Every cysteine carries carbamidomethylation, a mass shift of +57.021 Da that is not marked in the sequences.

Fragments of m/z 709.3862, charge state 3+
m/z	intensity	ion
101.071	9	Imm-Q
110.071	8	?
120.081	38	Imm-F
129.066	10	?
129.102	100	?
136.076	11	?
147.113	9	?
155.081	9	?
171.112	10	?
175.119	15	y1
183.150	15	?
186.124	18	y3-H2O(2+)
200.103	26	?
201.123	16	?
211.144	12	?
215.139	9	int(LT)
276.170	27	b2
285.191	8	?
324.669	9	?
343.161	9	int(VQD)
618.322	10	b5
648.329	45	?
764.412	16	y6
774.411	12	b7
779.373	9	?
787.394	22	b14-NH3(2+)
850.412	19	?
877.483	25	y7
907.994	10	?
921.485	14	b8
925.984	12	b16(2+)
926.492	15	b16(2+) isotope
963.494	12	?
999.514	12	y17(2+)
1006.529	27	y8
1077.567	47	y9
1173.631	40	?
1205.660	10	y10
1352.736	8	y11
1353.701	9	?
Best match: KFVQDGVFKAELNNFLTR
ID confidence: confident, 99%
Other possibilities: none
Calculated monoisotopic mass: 2125.1320 Da
Precursor mass error: +2.2 ppm
Share of listed intensity explained: 48%
Bonds covered: 11 of 17
Source protein: 40S ribosomal protein S3 (DPMN_117223, A0A9D4KPG3)
Protein positions: 10-27
Neutral mass: 2125.137 Da
Order not shown by the fragments: V3-D5, G6-V7, N13-L16

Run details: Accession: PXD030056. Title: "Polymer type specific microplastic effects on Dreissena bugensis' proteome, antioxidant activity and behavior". The sample originates from Dreissena rostriformis bugensis. Sample details: material: digestive gland. enzyme=trypsin. Source instrument: Q Exactive HF-X.